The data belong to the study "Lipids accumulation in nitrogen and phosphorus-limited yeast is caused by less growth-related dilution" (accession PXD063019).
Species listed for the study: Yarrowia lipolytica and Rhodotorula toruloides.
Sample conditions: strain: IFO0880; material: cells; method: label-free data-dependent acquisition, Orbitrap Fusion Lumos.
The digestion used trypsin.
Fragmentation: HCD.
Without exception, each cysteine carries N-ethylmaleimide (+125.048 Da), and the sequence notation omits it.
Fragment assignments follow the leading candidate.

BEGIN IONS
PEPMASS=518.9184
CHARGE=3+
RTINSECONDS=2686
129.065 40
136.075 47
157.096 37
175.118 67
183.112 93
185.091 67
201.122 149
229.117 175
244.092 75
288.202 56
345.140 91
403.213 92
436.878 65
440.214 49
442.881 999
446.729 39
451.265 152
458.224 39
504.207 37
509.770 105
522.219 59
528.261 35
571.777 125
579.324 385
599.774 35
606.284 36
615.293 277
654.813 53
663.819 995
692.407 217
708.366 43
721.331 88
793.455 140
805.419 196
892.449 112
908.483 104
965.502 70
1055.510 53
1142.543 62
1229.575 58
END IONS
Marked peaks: 442.881 [y11(3+)], 663.819 [y11(2+)], 579.324 [y4], 615.293 [y10(2+)], 805.419 [y6], 229.117 [b2], 201.122 [a2], 571.777 [y9(2+)], 892.449 [y7], 403.213 [y6(2+)], 721.331 [y12(2+)], 185.091 [internal PS], 1142.543 [y9], 522.219 [internal PSSYS], 1229.575 [y10], 654.813 [y11-18(2+)], 1055.510 [y8], 136.075 [Imm-Y], 708.366 [y5], 446.729 [y7(2+)], 157.096 [internal PS-28], 606.284 [y10-18(2+)], 528.261 [y8(2+)]
Top candidate: LDPSSYSPEEFRK (prob. 99%)
Elemental formula: C69H103N17O24 | Mass error: -1.8 ppm | Matched intensity: 74% | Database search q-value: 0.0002 | Order not shown by the fragments: E10-K13
Apparently also in the isolation window: AGDTLQYLR (2+, m/z 518.77): 129.065 [b2], 175.118 [y1], 244.092 [b3], 288.202 [y2], 345.140 [b4], 451.265 [y3], 458.224 [b5], 692.407 [y5], 793.455 [y6], 908.483 [y7], 965.502 [y8]